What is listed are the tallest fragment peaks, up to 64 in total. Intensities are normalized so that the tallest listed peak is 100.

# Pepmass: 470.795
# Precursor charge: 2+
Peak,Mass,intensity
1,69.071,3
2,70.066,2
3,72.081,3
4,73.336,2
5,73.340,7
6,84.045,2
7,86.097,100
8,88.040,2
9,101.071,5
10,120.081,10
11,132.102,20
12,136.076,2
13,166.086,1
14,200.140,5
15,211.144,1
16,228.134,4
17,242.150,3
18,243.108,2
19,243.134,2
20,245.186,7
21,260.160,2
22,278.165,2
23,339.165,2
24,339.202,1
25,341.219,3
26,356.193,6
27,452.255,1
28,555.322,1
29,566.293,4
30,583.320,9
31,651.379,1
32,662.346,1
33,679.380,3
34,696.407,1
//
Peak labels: [(84.045, "immonium Q-NH3"), (86.097, "immonium L/I"), (101.071, "immonium Q"), (132.102, "y1"), (200.140, "a2"), (228.134, "b2"), (242.150, "LQ internal"), (243.108, "QN internal"), (245.186, "y2"), (339.165, "b3-NH3"), (341.219, "NLL internal"), (356.193, "b3"), (555.322, "a5"), (566.293, "b5-NH3"), (583.320, "b5"), (679.380, "b6-NH3"), (696.407, "b6")]
First choice: NLQNLLIL
Assignment confidence: 0.98
Mods: none; Chemical formula: C43H77N11O12; Monoisotopic mass: 939.5753 Da; Matched intensity: 80%; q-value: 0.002; Observed mass: 939.575 Da; Cleavage: one end was not made by the enzyme; Order not fixed by the main ion series: N1-L2, N4-L5

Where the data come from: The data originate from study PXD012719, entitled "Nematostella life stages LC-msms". Sample: Nematostella vectensis. Digestion protease: trypsin. Acquisition instrument: Q Exactive. Where isotope peaks gave a fragment's charge, it was converted to its singly charged m/z.